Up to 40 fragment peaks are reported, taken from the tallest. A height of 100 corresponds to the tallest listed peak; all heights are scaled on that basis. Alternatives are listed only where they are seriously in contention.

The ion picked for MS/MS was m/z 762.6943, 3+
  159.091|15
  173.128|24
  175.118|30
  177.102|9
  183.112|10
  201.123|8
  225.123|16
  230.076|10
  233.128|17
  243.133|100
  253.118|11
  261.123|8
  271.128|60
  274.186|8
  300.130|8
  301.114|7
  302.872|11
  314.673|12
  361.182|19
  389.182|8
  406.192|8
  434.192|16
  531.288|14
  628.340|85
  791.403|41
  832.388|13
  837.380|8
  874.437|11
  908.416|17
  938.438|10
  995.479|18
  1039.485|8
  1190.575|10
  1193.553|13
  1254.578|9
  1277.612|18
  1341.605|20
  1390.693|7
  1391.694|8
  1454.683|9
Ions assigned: y1 +R 175.118, y3 +AD 361.182, y5 +GI 531.288, y6 +P 628.340, y6++ 314.673, y7 +Y 791.403, y8 +M[+15.9949] 938.438, y9 +T 1039.485, y12 +GGT 1254.578, y13 +S 1341.605, y14 +L 1454.683, b2 +[+42.0106]-DL 271.128, b3 +Y 434.192, b7 832.388, y8-CH4SO 874.437, y12-CH4SO 1190.575, y13-CH4SO 1277.612, y14-CH4SO 1390.693, b2-H2O 253.118, a2 243.133, a3 406.192, internal LS-CO 173.128, internal LS-H2O 183.112, internal LS 201.123, internal YP-CO 233.128, internal YP 261.123, internal ANN 300.130, y14-CH4SO isotope 1391.694
First choice: [+42.0106]-DLYANNVLSGGTTM[+15.9949]YPGIADR 85%; alternatively anything else 15%
Theoretical neutral mass: 2285.0634 Da
Precursor mass error: -1.0 ppm

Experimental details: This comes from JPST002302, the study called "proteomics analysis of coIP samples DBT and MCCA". The sample was taken from Mus musculus. Experimental condition: treatment: anti-MCCA antibody pull-down. Proteolytic enzyme: trypsin. Recorded with HCD fragmentation (instrument: Q Exactive).